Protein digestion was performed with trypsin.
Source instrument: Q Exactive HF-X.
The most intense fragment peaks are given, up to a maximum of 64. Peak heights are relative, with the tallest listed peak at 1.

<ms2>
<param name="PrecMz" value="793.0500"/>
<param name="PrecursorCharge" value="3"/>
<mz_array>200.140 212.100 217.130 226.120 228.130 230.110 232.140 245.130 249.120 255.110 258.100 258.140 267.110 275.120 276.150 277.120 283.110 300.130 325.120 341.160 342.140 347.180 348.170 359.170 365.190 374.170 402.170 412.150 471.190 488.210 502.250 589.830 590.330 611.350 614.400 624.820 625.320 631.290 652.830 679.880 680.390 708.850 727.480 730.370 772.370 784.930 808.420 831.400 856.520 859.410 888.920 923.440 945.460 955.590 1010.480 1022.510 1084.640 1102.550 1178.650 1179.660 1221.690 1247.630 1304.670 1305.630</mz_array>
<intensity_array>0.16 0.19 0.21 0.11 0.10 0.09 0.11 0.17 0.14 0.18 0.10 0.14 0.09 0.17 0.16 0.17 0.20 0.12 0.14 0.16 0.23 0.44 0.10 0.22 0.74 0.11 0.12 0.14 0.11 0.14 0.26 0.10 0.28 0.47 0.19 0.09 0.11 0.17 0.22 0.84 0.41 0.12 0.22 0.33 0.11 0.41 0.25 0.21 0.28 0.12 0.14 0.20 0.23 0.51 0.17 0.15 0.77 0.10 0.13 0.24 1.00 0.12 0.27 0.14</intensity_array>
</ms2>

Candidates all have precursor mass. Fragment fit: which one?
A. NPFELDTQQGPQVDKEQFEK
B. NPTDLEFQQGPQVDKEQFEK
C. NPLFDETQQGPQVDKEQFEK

A = NPFELDTQQGPQVDKEQFEK.

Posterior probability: 0.99
Fragment assignments:
- y2, 276.150
- y6, 808.420
- y7, 923.440
- y8, 1022.510
- y10, 1247.630
- y11, 1304.670
- y11^2, 652.830
- y14^2, 831.400
- y15^2, 888.920
- y16^2, 945.460
- b2, 212.100
- b3, 359.170
- b4, 488.210
- y2-H2O, 258.140
- y13-NH3^2, 772.370
- b3-H2O, 341.160
- b3-NH3, 342.140
- b4-NH3, 471.190
- int. PFE, 374.170